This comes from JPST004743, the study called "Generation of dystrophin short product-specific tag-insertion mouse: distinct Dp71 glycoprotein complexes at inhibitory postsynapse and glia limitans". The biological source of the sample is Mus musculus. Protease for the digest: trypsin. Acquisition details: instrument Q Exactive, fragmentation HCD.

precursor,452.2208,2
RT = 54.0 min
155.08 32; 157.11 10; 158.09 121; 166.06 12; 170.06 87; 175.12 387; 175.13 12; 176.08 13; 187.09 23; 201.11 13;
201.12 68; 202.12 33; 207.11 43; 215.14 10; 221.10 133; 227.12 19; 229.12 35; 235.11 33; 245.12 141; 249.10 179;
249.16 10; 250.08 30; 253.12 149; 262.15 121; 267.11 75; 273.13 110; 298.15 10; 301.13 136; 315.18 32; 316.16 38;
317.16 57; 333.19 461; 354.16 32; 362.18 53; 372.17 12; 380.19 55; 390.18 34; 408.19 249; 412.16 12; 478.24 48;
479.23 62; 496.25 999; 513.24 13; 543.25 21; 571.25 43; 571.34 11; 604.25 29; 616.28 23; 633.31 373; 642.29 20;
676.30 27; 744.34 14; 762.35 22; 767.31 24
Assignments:
- y1, 175.12
- y2, 262.15
- y3, 333.19
- y4, 496.25
- y5, 633.31
- y5^2, 317.16
- y6, 762.35
- b3, 408.19
- b4, 571.25
- b5, 642.29
- y1-18, 157.11
- y1-17, 158.09
- y2-17, 245.12
- y3-18, 315.18
- y3-17, 316.16
- y4-18, 478.24
- y4-17, 479.23
- y5-17, 616.28
- y6-18, 744.34
- b2-18, 253.12
- b3-18, 390.18
- a3, 380.19
- a4, 543.25
- internal YA-28, 207.11
- internal YA, 235.11
- internal EH-18, 249.10
- internal EH, 267.11
- internal HY-28, 273.13
- internal HY, 301.13
- internal HYA, 372.17
Likeliest peptide: [+27.9949]-IEHYASR (strong)
Mods: formylation on the N-terminus
Molecular formula: C39H58N12O13
Calculated monoisotopic mass: 902.4246 Da
Mass error: +2.7 ppm
Bond coverage: 6 of 6
Stretches of unproven order: none